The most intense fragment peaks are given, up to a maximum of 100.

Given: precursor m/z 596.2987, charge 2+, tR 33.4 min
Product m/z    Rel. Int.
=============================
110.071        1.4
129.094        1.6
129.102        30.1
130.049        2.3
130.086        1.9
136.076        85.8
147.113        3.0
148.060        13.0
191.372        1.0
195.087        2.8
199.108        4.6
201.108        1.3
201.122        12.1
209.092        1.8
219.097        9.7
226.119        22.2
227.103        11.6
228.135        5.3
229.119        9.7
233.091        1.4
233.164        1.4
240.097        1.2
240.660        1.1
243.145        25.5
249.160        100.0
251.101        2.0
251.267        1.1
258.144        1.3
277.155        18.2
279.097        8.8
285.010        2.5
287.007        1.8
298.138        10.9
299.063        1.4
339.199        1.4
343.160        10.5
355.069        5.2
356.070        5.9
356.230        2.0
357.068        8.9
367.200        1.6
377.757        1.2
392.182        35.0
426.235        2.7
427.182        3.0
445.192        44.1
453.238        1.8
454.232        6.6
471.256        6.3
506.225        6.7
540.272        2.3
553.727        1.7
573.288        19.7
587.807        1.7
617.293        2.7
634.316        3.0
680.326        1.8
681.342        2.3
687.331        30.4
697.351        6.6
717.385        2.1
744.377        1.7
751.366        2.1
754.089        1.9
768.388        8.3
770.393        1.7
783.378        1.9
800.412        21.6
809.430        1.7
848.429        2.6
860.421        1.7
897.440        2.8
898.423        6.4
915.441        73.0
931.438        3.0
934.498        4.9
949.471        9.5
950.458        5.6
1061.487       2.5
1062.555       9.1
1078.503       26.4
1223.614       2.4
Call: IYDLNKPEAE (prob. 99%)
Modified residues: none
Chemical formula: C53H82N12O19
Precursor error: +0.8 ppm
Intensity explained: 76%
Backbone bonds with an ion: 8 of 9
Protein match: Serine-threonine kinase receptor-associated protein (STRAP, Q9Y3F4)
Assignments:
- 130.05: y1-H2O
- 136.08: Imm-Y
- 148.06: y1
- 199.11: int. PE-CO
- 201.12: int. DL-CO
- 209.09: int. PE-H2O
- 219.10: y2
- 227.10: int. PE
- 228.14: int. LN
- 229.12: int. DL
- 243.15: int. NK
- 249.16: a2
- 251.10: int. YD-CO
- 277.16: b2
- 279.10: int. YD
- 298.14: int. PEA
- 343.16: int. DLN
- 356.23: int. LNK
- 392.18: b3
- 426.24: int. KPEA
- 427.18: y4-H2O
- 445.19: y4
- 471.26: int. DLNK
- 506.23: int. YDLN
- 573.29: y5
- 687.33: y6
- 800.41: y7
- 898.42: y8-NH3
- 915.44: y8
- 1061.49: y9-NH3
- 1078.50: y9

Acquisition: The sample was sourced from Homo sapiens. Ions fragmented via HCD.